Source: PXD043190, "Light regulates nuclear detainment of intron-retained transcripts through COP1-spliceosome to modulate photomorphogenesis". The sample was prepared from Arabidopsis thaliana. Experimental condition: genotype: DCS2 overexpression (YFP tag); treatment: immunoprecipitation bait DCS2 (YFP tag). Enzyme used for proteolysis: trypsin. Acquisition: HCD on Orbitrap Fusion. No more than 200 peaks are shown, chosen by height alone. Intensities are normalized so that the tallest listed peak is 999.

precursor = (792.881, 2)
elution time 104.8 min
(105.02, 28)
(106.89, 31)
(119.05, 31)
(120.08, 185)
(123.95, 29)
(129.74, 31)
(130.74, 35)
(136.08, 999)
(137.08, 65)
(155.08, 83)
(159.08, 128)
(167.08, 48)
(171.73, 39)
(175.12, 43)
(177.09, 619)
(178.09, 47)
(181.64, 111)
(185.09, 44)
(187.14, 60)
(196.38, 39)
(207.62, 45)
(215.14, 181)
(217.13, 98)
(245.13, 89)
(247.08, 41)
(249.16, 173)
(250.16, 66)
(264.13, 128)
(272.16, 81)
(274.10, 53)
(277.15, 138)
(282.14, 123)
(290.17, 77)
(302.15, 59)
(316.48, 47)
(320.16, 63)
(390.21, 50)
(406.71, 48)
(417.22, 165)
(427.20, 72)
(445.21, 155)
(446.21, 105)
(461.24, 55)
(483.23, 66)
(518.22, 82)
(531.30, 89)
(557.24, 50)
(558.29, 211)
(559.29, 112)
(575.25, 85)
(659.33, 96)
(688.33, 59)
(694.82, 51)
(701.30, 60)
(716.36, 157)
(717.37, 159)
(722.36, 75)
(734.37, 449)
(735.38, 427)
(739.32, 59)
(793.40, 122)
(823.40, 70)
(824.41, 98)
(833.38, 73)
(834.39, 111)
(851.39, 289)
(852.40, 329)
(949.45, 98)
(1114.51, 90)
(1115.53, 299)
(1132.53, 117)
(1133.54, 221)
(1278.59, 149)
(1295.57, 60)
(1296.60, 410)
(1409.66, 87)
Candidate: YLGPFSGEPPSYLTG, strong, 90%
Mods: none | Monoisotopic mass: 1583.7508 Da | Backbone bonds with an ion: 6 of 14 | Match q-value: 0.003 | Measured neutral mass: 1583.747 Da
Peak annotations: 120.08 -> imm(F), 136.08 -> imm(Y), 137.08 -> imm(Y) M+1, 155.08 -> int(GP), 159.08 -> y2-18, 177.09 -> y2, 178.09 -> y2 M+1, 185.09 -> int(PS), 187.14 -> int(LT-28), 215.14 -> int(LT), 217.13 -> int(PF-28), 245.13 -> int(PF), 249.16 -> a2, 250.16 -> a2 M+1, 264.13 -> int(PPS-18), 272.16 -> y3-18, 274.10 -> int(SGE), 277.15 -> b2, 282.14 -> int(PPS), 290.17 -> y3, 302.15 -> int(GPF), 445.21 -> int(PPSY), 461.24 -> int(PSYL), 518.22 -> int(PFSGE), 558.29 -> int(PPSYL), 559.29 -> int(PPSYL) M+1, 716.36 -> y7-18, 722.36 -> b7, 734.37 -> y7, 735.38 -> y7 M+1, 823.40 -> a8, 833.38 -> b8-18, 851.39 -> b8, 1114.51 -> b11-18, 1132.53 -> b11, 1295.57 -> b12